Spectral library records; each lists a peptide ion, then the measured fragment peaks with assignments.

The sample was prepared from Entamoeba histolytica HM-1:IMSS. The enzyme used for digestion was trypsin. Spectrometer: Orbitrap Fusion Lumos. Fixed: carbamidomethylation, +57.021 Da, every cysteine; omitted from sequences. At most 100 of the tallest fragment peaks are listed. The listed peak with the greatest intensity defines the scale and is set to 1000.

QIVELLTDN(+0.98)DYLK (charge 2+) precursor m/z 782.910
157.133,49
167.082,76
169.133,52
173.129,72
175.119,102
183.149,58
185.129,53
185.165,92
187.144,76
196.144,241
197.128,265
199.180,76
200.140,51
201.087,76
201.123,156
213.159,52
214.155,778 [a2]
215.139,143
216.099,48
218.150,93
221.129,128
224.140,165 [b2-H2O]
225.124,92 [b2-NH3]
226.118,61
227.103,56
227.176,48
228.135,70
229.118,283
230.150,70
231.113,119
232.140,55
233.166,58
242.150,463 [b2]
243.134,112
244.213,1000
249.123,134
249.160,63
260.198,136 [y2]
261.126,71
261.160,57
279.135,75
294.150,65
296.197,74
300.203,252
317.218,101
323.209,75 [b3-H2O]
324.191,205 [b3-NH3]
327.166,51
340.199,68
341.219,131 [b3]
342.203,95 [int. IVE]
344.197,80
389.186,67
423.260,175 [y3]
452.251,122 [b4-H2O]
453.235,184 [b4-NH3]
470.262,110 [b4]
473.205,58
513.269,55
522.797,57
538.287,252 [y4]
565.329,52 [b5-H2O]
566.318,50 [b5-NH3]
587.805,159
592.193,53
593.829,124
653.313,289 [y5]
661.338,87
678.406,48
711.370,72
715.435,446
725.368,114
725.868,154
754.396,105
768.337,133 [y6]
773.904,168 [prec-H2O++]
801.386,96
808.402,64
808.908,82
816.483,229
817.411,65
839.509,363
869.388,441 [y7]
876.956,49
929.566,195
938.574,149
982.472,326 [y8]
1012.605,107
1043.583,130
1044.600,55
1076.602,158
1095.557,197 [y9]
1108.683,67
1123.635,53
1124.546,50 [b10-H2O]
1144.631,53
1206.581,91 [y10-H2O]
1224.603,222 [y10]
1287.609,53 [b11-H2O]
1323.668,302 [y11]
Match probability: 99%

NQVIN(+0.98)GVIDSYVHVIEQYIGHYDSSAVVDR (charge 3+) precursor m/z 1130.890
237.135,27 [int. VH]
243.109,1000 [b2]
244.213,27
272.124,31 [int. N(+0.98)GV]
279.146,20
280.129,20
283.139,20
290.146,26 [y2]
297.156,31
300.203,17
307.139,22
308.123,21
324.167,30 [b3-H2O]
325.150,121 [b3-NH3]
342.177,634 [b3]
357.213,15 [int. SAVV]
385.208,29 [int. VIN(+0.98)G]
389.214,28 [y3]
438.233,19 [b4-NH3]
455.262,61 [b4]
488.281,21 [y4]
500.234,28
559.320,16 [y5]
574.771,34 [y10++]
586.297,15
607.315,18
646.352,18 [y6]
701.325,16
733.383,207 [y7]
750.330,18
814.408,33
848.408,54 [y8]
869.905,19 [y15++]
889.435,15
926.453,21 [y16++]
927.482,17
941.465,23
976.475,29
979.472,39
986.456,38
1011.475,122 [y9]
1017.170,19 [y27+++]
1017.497,63 [y27+++ iso1]
1044.510,85 [y18++]
1044.868,16
1050.861,17
1071.522,15
1085.521,68 [y19-NH3++]
1094.049,33 [y19++]
1099.540,24
1148.531,60 [y10]
1176.077,31
1198.604,66
1205.553,195 [y11]
1210.591,20
1219.092,73 [y21++]
1219.593,140 [y21++ iso1]
1268.601,17
1276.605,56 [y22++]
1311.701,16
1318.632,85 [y12]
1333.147,57 [y23++]
1333.647,131 [y23++ iso1]
1374.672,15
1382.682,37 [y24++]
1402.682,18 [y25-NH3++]
1411.192,106 [y25++]
1411.692,202 [y25++ iso1]
1438.701,16
1440.732,17
1446.695,15
1455.704,31
1459.698,32 [y26-H2O++]
1460.198,77 [y26-NH3++]
1468.708,254 [y26++]
1481.701,55 [y13]
1482.704,63 [y13 iso1]
1508.230,16
1516.245,41 [y27-H2O++]
1525.246,142 [y27++]
1525.748,289 [y27++ iso1]
1530.737,22
1568.790,17
1574.774,59 [y28++]
1580.281,16
1592.747,25
1609.747,47 [y14]
1610.758,53 [y14 iso1]
1616.831,17
1731.850,26
1738.797,104 [y15]
1845.916,19
1851.880,119 [y16]
1950.962,53 [y17]
2088.008,65 [y18]
2089.010,100 [y18 iso1]
2187.054,21
2204.018,26
2318.107,15
2763.290,18
Match probability: 98%